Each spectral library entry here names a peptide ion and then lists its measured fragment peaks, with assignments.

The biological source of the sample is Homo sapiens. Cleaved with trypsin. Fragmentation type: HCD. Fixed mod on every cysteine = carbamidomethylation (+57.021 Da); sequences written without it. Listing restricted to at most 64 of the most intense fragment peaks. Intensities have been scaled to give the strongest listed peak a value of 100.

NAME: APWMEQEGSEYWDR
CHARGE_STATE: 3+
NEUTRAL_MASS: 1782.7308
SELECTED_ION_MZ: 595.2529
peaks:
m_z = 129.066; abundance = 2
m_z = 130.050; abundance = 5
m_z = 130.066; abundance = 3
m_z = 132.081; abundance = 2
m_z = 136.076; abundance = 44; annotation = imm. Y
m_z = 141.102; abundance = 12; annotation = a2
m_z = 159.092; abundance = 38; annotation = imm. W
m_z = 169.098; abundance = 9; annotation = b2
m_z = 170.061; abundance = 2
m_z = 175.119; abundance = 44; annotation = y1
m_z = 189.087; abundance = 2; annotation = int. SE-CO
m_z = 191.081; abundance = 2
m_z = 199.072; abundance = 6; annotation = int. SE-H2O
m_z = 217.082; abundance = 8; annotation = int. SE
m_z = 230.103; abundance = 5; annotation = y3-NH3++
m_z = 240.098; abundance = 8; annotation = int. EQ-H2O
m_z = 241.081; abundance = 11
m_z = 247.108; abundance = 6
m_z = 256.092; abundance = 6
m_z = 256.144; abundance = 9; annotation = int. PW-CO
m_z = 258.108; abundance = 3; annotation = int. EQ
m_z = 261.091; abundance = 2; annotation = int. ME
m_z = 273.119; abundance = 5; annotation = y2-NH3
m_z = 284.140; abundance = 19; annotation = int. PW
m_z = 290.147; abundance = 23; annotation = y2
m_z = 318.127; abundance = 5; annotation = int. WM
m_z = 320.147; abundance = 8; annotation = y4++
m_z = 322.154; abundance = 5
m_z = 352.114; abundance = 8
m_z = 355.177; abundance = 23; annotation = b3
m_z = 389.148; abundance = 3; annotation = int. MEQ
m_z = 410.218; abundance = 5
m_z = 415.181; abundance = 8; annotation = int. PWM
m_z = 442.176; abundance = 5
m_z = 447.688; abundance = 2; annotation = y7-H2O++
m_z = 458.221; abundance = 6; annotation = a4
m_z = 459.205; abundance = 3; annotation = y3-NH3
m_z = 476.155; abundance = 3
m_z = 476.226; abundance = 86; annotation = y3
m_z = 486.216; abundance = 16; annotation = b4
m_z = 544.228; abundance = 11
m_z = 587.263; abundance = 3; annotation = a5
m_z = 615.260; abundance = 24; annotation = b5
m_z = 632.288; abundance = 15
m_z = 639.289; abundance = 100; annotation = y4
m_z = 672.281; abundance = 5; annotation = int. PWMEQ
m_z = 725.310; abundance = 3; annotation = b6-H2O
m_z = 726.294; abundance = 2; annotation = b6-NH3
m_z = 743.319; abundance = 24; annotation = b6
m_z = 750.321; abundance = 16; annotation = y5-H2O
m_z = 768.333; abundance = 31; annotation = y5
m_z = 801.324; abundance = 3; annotation = int. PWMEQE
m_z = 855.363; abundance = 28; annotation = y6
m_z = 872.356; abundance = 7; annotation = b7
m_z = 894.369; abundance = 11; annotation = y7-H2O
m_z = 912.384; abundance = 38; annotation = y7
m_z = 929.378; abundance = 5; annotation = b8
m_z = 998.399; abundance = 8; annotation = b9-H2O
m_z = 1005.407; abundance = 4
m_z = 1016.417; abundance = 2; annotation = b9
m_z = 1023.422; abundance = 8; annotation = y8-H2O
m_z = 1024.411; abundance = 6; annotation = y8-NH3
m_z = 1041.422; abundance = 7; annotation = y8
m_z = 1145.468; abundance = 3; annotation = b10
Confidence: 99%

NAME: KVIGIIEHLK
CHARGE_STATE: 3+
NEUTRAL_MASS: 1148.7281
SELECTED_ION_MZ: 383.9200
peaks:
m_z = 110.072; abundance = 44; annotation = imm. H
m_z = 116.071; abundance = 4
m_z = 120.081; abundance = 57
m_z = 129.103; abundance = 100; annotation = y1-H2O
m_z = 130.087; abundance = 21; annotation = y1-NH3
m_z = 132.102; abundance = 9
m_z = 136.076; abundance = 29
m_z = 141.103; abundance = 9
m_z = 143.118; abundance = 11
m_z = 147.113; abundance = 32; annotation = y1
m_z = 157.134; abundance = 10
m_z = 158.093; abundance = 10
m_z = 159.091; abundance = 6
m_z = 169.134; abundance = 16
m_z = 171.114; abundance = 10
m_z = 173.129; abundance = 26
m_z = 175.119; abundance = 47
m_z = 183.150; abundance = 32
m_z = 185.165; abundance = 36
m_z = 197.129; abundance = 15
m_z = 199.180; abundance = 10
m_z = 201.124; abundance = 10
m_z = 211.145; abundance = 12; annotation = b2-NH3
m_z = 213.160; abundance = 4
m_z = 215.139; abundance = 4
m_z = 221.104; abundance = 7
m_z = 223.156; abundance = 13
m_z = 235.108; abundance = 46
m_z = 243.135; abundance = 11
m_z = 249.099; abundance = 25
m_z = 251.151; abundance = 26
m_z = 260.197; abundance = 20; annotation = y2
m_z = 267.109; abundance = 35
m_z = 270.183; abundance = 8; annotation = int. VIG
m_z = 284.197; abundance = 8; annotation = int. IGI
m_z = 285.135; abundance = 4
m_z = 288.204; abundance = 23
m_z = 296.197; abundance = 9
m_z = 310.155; abundance = 4
m_z = 355.274; abundance = 4
m_z = 362.180; abundance = 14; annotation = int. IEH-H2O
m_z = 370.282; abundance = 11; annotation = a4
m_z = 380.193; abundance = 47; annotation = int. IEH
m_z = 381.253; abundance = 22; annotation = b4-NH3
m_z = 397.255; abundance = 33; annotation = y3
m_z = 398.278; abundance = 31; annotation = b4
m_z = 402.271; abundance = 9
m_z = 417.246; abundance = 4
m_z = 483.364; abundance = 18; annotation = a5
m_z = 493.277; abundance = 15; annotation = int. IIEH
m_z = 494.336; abundance = 10; annotation = b5-NH3
m_z = 504.278; abundance = 36
m_z = 508.291; abundance = 21; annotation = y4-H2O
m_z = 509.286; abundance = 19
m_z = 511.294; abundance = 6
m_z = 511.362; abundance = 32; annotation = b5
m_z = 524.247; abundance = 4
m_z = 526.300; abundance = 56; annotation = y4
m_z = 637.338; abundance = 10
m_z = 639.382; abundance = 47; annotation = y5
m_z = 652.331; abundance = 4
m_z = 663.378; abundance = 8
m_z = 720.370; abundance = 8
m_z = 809.489; abundance = 40; annotation = y7
Confidence: 90%